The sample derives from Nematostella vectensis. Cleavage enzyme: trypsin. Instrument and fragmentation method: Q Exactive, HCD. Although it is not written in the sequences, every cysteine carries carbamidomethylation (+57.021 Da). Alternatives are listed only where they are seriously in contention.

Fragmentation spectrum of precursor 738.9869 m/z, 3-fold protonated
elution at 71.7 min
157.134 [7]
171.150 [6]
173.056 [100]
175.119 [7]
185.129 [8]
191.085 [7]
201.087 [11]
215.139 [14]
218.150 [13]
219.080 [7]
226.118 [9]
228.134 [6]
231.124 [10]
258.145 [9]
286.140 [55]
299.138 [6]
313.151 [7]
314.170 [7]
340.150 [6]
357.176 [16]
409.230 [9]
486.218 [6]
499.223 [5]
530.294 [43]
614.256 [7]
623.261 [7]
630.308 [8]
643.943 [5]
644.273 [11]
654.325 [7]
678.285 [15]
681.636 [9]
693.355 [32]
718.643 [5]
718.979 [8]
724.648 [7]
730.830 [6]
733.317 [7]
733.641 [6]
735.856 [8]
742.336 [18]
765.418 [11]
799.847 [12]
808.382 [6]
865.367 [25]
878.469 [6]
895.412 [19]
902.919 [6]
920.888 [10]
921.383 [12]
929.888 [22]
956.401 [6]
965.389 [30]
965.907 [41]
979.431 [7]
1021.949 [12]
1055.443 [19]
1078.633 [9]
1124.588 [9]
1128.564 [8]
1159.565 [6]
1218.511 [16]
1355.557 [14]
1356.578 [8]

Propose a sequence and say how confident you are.
* (+43.01)-ELAEMDKHYCSDYPSQAK: 90%

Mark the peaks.
mz,ion
157.134,internal-LA-CO
173.056,b1
185.129,internal-LA
201.087,internal-AE
218.150,y2
258.145,a2
286.140,b2
313.151,internal-PSQ
314.170,internal-LAE
357.176,b3
486.218,b4
499.223,b8^2
530.294,y5
643.943,y16^3
644.273,y16^3+i
678.285,y11^2
681.636,y17^3
693.355,y6
742.336,y12^2
799.847,y13^2
808.382,y7
865.367,y14^2
895.412,y8
920.888,y15-H2O^2
921.383,y15-NH3^2
929.888,y15^2
956.401,y16-H2O^2
979.431,b8-H2O
1021.949,y17^2
1055.443,y9
1218.511,y10
1355.557,y11